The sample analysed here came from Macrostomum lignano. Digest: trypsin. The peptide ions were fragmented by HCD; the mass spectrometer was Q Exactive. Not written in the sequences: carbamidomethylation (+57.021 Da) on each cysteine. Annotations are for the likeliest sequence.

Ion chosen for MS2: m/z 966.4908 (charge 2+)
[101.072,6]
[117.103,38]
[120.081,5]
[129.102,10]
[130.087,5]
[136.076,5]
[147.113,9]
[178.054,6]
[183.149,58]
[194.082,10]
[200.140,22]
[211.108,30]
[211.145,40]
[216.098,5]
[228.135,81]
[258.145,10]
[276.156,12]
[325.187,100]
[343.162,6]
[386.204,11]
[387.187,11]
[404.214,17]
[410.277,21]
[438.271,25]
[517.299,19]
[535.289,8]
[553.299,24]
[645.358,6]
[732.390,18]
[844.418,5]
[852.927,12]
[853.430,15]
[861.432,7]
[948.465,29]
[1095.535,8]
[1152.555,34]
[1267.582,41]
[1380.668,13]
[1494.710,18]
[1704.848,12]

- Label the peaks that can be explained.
  y1 +K = 147.113; y2 +E = 276.156; y3 +Q = 404.214; y4 +L = 517.299; y5 +Q = 645.358; y6 +S = 732.390; y7 +E = 861.432; y8 +S = 948.465; y9 +F = 1095.535; y10 +G = 1152.555; y11 +D = 1267.582; y12 +I = 1380.668; y13 +N = 1494.710; y15 +PL = 1704.848; y15^2 = 852.927; b2 +VQ = 228.135; b3 +P = 325.187; b4 +L = 438.271; y1-H2O = 129.102; y1-NH3 = 130.087; y2-H2O = 258.145; y3-H2O = 386.204; y3-NH3 = 387.187; b2-NH3 = 211.108; b5-NH3 = 535.289; a2 = 200.140; a4 = 410.277; int(PL-CO) = 183.149; int(PL) = 211.145; int(SQ) = 216.098; int(NID) = 343.162; int(PLNID) = 553.299; immonium Q = 101.072; immonium F = 120.081; y15^2 iso1 = 853.430

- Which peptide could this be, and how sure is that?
    VQPLNIDGFSESQLQEK, 99%

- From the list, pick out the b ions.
  b2, b3 and b4.

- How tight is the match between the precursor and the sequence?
  The mass error is +1.8 ppm, as the calculated m/z is 966.4891.

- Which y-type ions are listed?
  y1, y2, y3, y4, y5, y6, y7, y8, y9, y10, y11, y12, y13 and y15.